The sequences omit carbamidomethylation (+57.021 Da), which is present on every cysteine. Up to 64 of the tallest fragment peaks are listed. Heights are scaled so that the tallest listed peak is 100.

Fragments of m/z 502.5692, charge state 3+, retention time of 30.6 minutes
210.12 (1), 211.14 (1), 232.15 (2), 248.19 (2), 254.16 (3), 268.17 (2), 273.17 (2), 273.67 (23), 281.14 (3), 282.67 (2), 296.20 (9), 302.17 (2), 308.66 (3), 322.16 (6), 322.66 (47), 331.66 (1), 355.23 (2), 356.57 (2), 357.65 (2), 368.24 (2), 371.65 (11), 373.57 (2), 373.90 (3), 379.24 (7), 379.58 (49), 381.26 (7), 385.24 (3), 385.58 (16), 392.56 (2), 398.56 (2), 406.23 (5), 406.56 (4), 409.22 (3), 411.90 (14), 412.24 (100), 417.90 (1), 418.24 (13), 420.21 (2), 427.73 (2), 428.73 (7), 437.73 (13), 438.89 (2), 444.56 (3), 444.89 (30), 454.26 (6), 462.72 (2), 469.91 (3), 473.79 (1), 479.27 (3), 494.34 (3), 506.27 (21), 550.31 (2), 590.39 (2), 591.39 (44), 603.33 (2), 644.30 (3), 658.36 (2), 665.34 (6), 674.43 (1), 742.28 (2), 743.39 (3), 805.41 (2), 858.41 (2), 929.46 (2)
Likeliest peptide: RPPQADAS[Phospho]PPYAR
Conf.: good, 90%
Modifications: phosphorylation on S8 | Monoisotopic mass: 1504.6824 Da | Mass error: +2.2 ppm | Explained intensity: 10% | Bonds covered: 7 of 12 | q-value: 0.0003 | Protein's organism: Homo sapiens
Labelled peaks:
b2	254.16
y5 2+	302.17
y3	409.22
parent-H3PO4 3+	469.91
b4	479.27
y4	506.27
b5	550.31
y5	603.33
b6	665.34
y7-H3PO4	743.39
b8-H3PO4	805.41
y8-H3PO4	858.41
y9-H3PO4	929.46

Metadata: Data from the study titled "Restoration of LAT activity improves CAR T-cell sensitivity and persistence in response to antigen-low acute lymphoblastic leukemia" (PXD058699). Taxon: Homo sapiens. Experimental condition: strain: Jurkat (CD22BBz CAR clone) co-incubated with NALM6; material: cells; time: 15 min co-incubation; extract: phosphopeptides (TiO2 and Fe-NTA enrichment); fraction: high pH fraction 6. Digestion: trypsin. How were the spectra acquired? On Q Exactive HF-X, using HCD.